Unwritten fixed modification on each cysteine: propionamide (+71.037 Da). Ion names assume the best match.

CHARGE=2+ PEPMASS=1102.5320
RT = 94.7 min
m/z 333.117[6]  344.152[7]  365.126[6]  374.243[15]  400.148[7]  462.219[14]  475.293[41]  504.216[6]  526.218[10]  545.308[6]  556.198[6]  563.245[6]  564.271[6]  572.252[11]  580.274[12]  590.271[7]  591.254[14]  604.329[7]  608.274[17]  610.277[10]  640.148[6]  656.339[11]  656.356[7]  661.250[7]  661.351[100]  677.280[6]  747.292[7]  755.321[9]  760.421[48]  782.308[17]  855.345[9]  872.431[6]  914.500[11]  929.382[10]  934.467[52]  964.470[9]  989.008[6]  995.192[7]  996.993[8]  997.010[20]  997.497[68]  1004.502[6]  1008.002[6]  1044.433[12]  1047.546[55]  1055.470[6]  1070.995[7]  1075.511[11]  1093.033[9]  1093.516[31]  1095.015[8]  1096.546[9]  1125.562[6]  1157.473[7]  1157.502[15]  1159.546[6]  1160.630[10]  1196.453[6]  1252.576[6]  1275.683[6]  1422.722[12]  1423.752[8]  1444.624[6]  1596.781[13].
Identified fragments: {"374.24": "y4", "475.29": "y5", "604.33": "y6", "661.35": "y7", "760.42": "y8", "934.47": "y9", "1047.55": "y10", "1160.63": "y11", "1275.68": "y12", "1422.72": "y13", "1596.78": "y14", "872.43": "y15++", "608.27": "b6", "782.31": "b7", "929.38": "b8", "1157.50": "b10", "1444.62": "b12", "1252.58": "b11-H2O", "580.27": "a6", "1093.52": "parent-H2O++"}
Rank 1: STSQGFCFN[Deamidated]ILCVGETGIGK
Posterior probability: 99%
PTMs: deamidation on N9
Monoisotopic mass: 2203.0289 Da
Precursor error: +9.3 ppm
Cleavages seen: 12 of 19
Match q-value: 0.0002
Source protein: Septin-11 (SEPTIN11, Q9NVA2)
Species: Homo sapiens
Precursor neutral mass: 2203.049 Da
Order not shown by the fragments: S1-G5, G17-K20

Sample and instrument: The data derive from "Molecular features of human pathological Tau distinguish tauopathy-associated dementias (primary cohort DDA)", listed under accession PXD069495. The sample comes from Homo sapiens. Experimental condition: material: cerebral cortex; clinical group: Alzheimer disease; extract: sarkosyl-insoluble fraction. The enzyme used for digestion was trypsin. MS/MS acquired on timsTOF Pro.